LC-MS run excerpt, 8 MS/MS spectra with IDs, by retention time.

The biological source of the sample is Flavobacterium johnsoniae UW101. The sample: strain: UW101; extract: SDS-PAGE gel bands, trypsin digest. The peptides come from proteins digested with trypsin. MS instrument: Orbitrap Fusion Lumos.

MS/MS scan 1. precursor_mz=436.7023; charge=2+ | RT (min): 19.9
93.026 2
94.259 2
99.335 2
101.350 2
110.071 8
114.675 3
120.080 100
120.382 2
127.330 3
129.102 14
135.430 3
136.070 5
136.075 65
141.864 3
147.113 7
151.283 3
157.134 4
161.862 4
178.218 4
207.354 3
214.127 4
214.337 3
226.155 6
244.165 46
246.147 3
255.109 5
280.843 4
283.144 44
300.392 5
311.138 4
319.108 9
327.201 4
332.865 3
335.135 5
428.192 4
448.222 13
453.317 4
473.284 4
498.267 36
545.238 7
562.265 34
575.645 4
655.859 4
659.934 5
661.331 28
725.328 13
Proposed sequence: FYNGM[Oxidation]PK
Match confidence: 99%
Modified residues: oxidation on M5
Precursor mass error: +0.3 ppm
Matched intensity: 81%
Backbone bonds with an ion: 5 of 6
Organism: Flavobacterium johnsoniae
Precursor neutral mass: 871.390 Da
Fragment annotation:
m/z 120.080: imm F
m/z 129.102: y1-18
m/z 136.075: imm Y
m/z 147.113: y1
m/z 226.155: y2-18
m/z 244.165: y2
m/z 283.144: a2
m/z 311.138: b2
m/z 319.108: int(NGM[Oxidation])
m/z 327.201: y3-64
m/z 335.135: int(YNG)
m/z 428.192: precursor-17^2
m/z 448.222: y4
m/z 498.267: y5-64
m/z 545.238: y5-17
m/z 562.265: y5
m/z 661.331: y6-64
m/z 725.328: y6

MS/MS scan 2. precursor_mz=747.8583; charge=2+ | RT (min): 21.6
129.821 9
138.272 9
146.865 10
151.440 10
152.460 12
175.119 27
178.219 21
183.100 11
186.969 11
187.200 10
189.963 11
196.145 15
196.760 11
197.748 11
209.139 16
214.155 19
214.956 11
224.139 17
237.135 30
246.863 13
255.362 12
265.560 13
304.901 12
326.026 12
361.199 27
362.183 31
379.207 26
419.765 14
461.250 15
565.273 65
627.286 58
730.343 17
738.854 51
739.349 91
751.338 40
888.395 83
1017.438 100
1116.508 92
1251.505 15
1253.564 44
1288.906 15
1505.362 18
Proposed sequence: QIHVEHADNFER
Match confidence: 99%
Modified residues: none
Precursor mass error: +0.6 ppm
Matched intensity: 73%
Backbone bonds with an ion: 7 of 11
Organism: Flavobacterium johnsoniae
Precursor neutral mass: 1493.702 Da
Fragment annotation:
m/z 175.119: y1
m/z 209.139: int(HV-28)
m/z 214.155: a2
m/z 224.139: b2-18
m/z 237.135: int(HV)
m/z 361.199: b3-18
m/z 362.183: b3-17
m/z 379.207: b3
m/z 461.250: b4-17
m/z 565.273: y4
m/z 627.286: y10^2
m/z 738.854: precursor-18^2
m/z 739.349: precursor-17^2
m/z 751.338: y6
m/z 888.395: y7
m/z 1017.438: y8
m/z 1116.508: y9
m/z 1253.564: y10

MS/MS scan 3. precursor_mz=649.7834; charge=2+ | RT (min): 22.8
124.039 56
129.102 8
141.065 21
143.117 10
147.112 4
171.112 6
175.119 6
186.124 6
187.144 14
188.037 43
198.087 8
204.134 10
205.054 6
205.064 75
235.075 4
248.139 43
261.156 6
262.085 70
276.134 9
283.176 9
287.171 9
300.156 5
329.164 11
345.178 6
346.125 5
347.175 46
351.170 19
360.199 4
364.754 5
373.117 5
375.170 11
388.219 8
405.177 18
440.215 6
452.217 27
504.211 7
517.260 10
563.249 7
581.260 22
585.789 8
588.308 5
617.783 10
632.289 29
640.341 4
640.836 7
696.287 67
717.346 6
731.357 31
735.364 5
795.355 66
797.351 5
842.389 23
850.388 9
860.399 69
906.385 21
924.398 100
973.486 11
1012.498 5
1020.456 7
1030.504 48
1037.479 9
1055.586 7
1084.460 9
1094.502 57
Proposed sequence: GM[Oxidation]GIEVDETM[Oxidation]GK
Match confidence: 99%
Modified residues: oxidation on M2 and oxidation on M10
Precursor mass error: -0.6 ppm
Matched intensity: 73%
Backbone bonds with an ion: 10 of 11
Organism: Flavobacterium johnsoniae
Precursor neutral mass: 1297.552 Da
Fragment annotation:
m/z 129.102: y1-18
m/z 141.065: b2-64
m/z 143.117: int(GI-28)
m/z 147.112: y1
m/z 171.112: int(GI)
m/z 186.124: y2-18
m/z 198.087: b3-64
m/z 204.134: y2
m/z 205.064: b2
m/z 262.085: b3
m/z 287.171: y3-64
m/z 300.156: int(GIE)
m/z 346.125: int(DET)
m/z 347.175: a4
m/z 351.170: y3
m/z 375.170: b4
m/z 388.219: y4-64
m/z 440.215: b5-64
m/z 452.217: y4
m/z 504.211: b5
m/z 517.260: y5-64
m/z 563.249: y5-18
m/z 581.260: y5
m/z 617.783: precursor-64^2
m/z 632.289: y6-64
m/z 696.287: y6
m/z 731.357: y7-64
m/z 795.355: y7
m/z 860.399: y8-64
m/z 906.385: y8-18
m/z 924.398: y8
m/z 973.486: y9-64
m/z 1020.456: y9-17
m/z 1030.504: y10-64
m/z 1037.479: y9
m/z 1094.502: y10

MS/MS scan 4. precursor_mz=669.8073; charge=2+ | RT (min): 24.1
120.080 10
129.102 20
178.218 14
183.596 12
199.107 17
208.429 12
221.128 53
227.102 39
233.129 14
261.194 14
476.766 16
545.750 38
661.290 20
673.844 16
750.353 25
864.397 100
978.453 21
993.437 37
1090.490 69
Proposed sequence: TFPENGSGPNYR
Match confidence: 90%
Modified residues: none
Precursor mass error: +0.0 ppm
Matched intensity: 75%
Backbone bonds with an ion: 4 of 11
Organism: Flavobacterium johnsoniae
Precursor neutral mass: 1337.600 Da
Fragment annotation:
m/z 120.080: imm F
m/z 199.107: int(PE-28)
m/z 221.128: a2
m/z 227.102: int(PE)
m/z 545.750: y10^2
m/z 661.290: precursor-17^2
m/z 750.353: y7
m/z 864.397: y8
m/z 993.437: y9
m/z 1090.490: y10

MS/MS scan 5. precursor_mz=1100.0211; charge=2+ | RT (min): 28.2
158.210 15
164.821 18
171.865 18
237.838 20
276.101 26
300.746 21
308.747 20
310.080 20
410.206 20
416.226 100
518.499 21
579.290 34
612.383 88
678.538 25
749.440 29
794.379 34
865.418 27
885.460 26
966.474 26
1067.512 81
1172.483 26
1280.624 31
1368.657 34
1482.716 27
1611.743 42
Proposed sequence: ISM[Oxidation]QLENSNVTTATNYPSGR
Match confidence: 90%
Modified residues: oxidation on M3
Precursor mass error: +0.1 ppm
Matched intensity: 43%
Backbone bonds with an ion: 7 of 19
Organism: Flavobacterium johnsoniae
Precursor neutral mass: 2198.028 Da
Fragment annotation:
m/z 276.101: int(M[Oxidation]Q)
m/z 416.226: y4
m/z 579.290: y5
m/z 794.379: y7
m/z 865.418: y8
m/z 966.474: y9
m/z 1067.512: y10
m/z 1280.624: y12

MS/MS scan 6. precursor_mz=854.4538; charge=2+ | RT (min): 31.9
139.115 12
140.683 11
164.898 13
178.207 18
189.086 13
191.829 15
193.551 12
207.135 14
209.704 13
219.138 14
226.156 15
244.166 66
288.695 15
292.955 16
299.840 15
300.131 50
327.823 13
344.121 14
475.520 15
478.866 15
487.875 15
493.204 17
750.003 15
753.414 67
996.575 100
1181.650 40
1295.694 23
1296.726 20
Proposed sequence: GNQLNGQPILQVSDPK
Match confidence: 90%
Modified residues: none
Precursor mass error: -1.2 ppm
Matched intensity: 44%
Backbone bonds with an ion: 5 of 15
Organism: Flavobacterium johnsoniae
Precursor neutral mass: 1706.893 Da
Fragment annotation:
m/z 226.156: y2-18
m/z 244.166: y2
m/z 300.131: b3
m/z 996.575: y9
m/z 1181.650: y11
m/z 1295.694: y12

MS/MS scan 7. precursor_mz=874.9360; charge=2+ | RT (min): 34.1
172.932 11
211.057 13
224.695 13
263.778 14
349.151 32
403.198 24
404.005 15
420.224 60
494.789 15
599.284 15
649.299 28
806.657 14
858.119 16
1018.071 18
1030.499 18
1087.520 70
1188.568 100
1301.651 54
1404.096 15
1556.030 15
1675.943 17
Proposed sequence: AGYGVITGGGPGIMEAGNK
Match confidence: 90%
Modified residues: none
Precursor mass error: +0.6 ppm
Matched intensity: 55%
Backbone bonds with an ion: 6 of 18
Organism: Flavobacterium johnsoniae
Precursor neutral mass: 1747.857 Da
Fragment annotation:
m/z 349.151: b4
m/z 599.284: int(PGIMEA)
m/z 649.299: y6
m/z 1030.499: y11
m/z 1087.520: y12
m/z 1188.568: y13
m/z 1301.651: y14

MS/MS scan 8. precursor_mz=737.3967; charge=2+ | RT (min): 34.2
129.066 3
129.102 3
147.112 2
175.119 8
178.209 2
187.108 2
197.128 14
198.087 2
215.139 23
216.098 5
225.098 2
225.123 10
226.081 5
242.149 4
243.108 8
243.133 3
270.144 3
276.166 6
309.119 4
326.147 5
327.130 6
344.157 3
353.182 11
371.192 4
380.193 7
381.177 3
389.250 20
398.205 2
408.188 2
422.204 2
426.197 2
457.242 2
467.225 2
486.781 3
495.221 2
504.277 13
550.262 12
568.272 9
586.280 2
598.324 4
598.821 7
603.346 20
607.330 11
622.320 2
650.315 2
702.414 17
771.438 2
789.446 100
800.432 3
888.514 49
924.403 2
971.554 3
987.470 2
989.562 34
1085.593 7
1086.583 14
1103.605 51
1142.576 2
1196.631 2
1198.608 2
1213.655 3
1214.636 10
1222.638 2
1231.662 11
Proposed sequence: EIQNTVSVVDITR
Match confidence: 99%
Modified residues: none
Precursor mass error: -3.1 ppm
Matched intensity: 81%
Backbone bonds with an ion: 11 of 12
Organism: Flavobacterium johnsoniae
Precursor neutral mass: 1472.779 Da
Fragment annotation:
m/z 175.119: y1
m/z 187.108: int(VS)
m/z 198.087: int(NT-18)
m/z 215.139: a2
m/z 216.098: int(NT)
m/z 225.123: b2-18
m/z 242.149: int(IQ)
m/z 243.108: int(QN)
m/z 243.133: b2
m/z 276.166: y2
m/z 326.147: int(QNT-18)
m/z 344.157: int(QNT)
m/z 353.182: b3-18
m/z 371.192: b3
m/z 389.250: y3
m/z 457.242: int(IQNT)
m/z 467.225: b4-18
m/z 504.277: y4
m/z 568.272: b5-18
m/z 586.280: b5
m/z 603.346: y5
m/z 607.330: y11-18^2
m/z 702.414: y6
m/z 771.438: y7-18
m/z 789.446: y7
m/z 888.514: y8
m/z 971.554: y9-18
m/z 989.562: y9
m/z 1085.593: y10-18
m/z 1086.583: y10-17
m/z 1103.605: y10
m/z 1213.655: y11-18
m/z 1214.636: y11-17
m/z 1231.662: y11